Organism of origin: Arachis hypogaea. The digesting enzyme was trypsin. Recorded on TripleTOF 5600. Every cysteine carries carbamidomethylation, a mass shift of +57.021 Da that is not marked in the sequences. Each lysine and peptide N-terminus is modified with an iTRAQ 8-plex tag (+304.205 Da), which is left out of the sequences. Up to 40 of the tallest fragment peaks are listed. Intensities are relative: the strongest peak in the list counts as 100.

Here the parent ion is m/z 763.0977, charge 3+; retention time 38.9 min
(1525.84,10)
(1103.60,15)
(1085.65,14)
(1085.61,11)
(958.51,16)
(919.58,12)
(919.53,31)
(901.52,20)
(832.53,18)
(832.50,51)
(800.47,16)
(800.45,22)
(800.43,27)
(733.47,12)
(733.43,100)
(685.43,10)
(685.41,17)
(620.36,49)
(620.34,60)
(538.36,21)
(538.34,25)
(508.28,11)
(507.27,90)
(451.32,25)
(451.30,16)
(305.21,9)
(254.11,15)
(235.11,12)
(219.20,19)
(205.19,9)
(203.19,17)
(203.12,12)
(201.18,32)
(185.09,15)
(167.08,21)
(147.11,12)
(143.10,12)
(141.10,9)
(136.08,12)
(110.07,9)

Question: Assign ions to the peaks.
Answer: y(1) 451.32 | y(2) 538.34 | y(3) 685.43 | y(4) 800.45 | y(6) 958.51 | b(2) 507.27 | b(3) 620.36 | b(4) 733.43 | b(5) 832.50 | b(6) 919.53 | b(8) 1103.60 | b(6)-H2O 901.52 | b(8)-H2O 1085.61 | internal SP-H2O 167.08 | internal SP 185.09

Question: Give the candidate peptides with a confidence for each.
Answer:
- SDIIVSPSILSAN[Deamidated]FSK [0.99]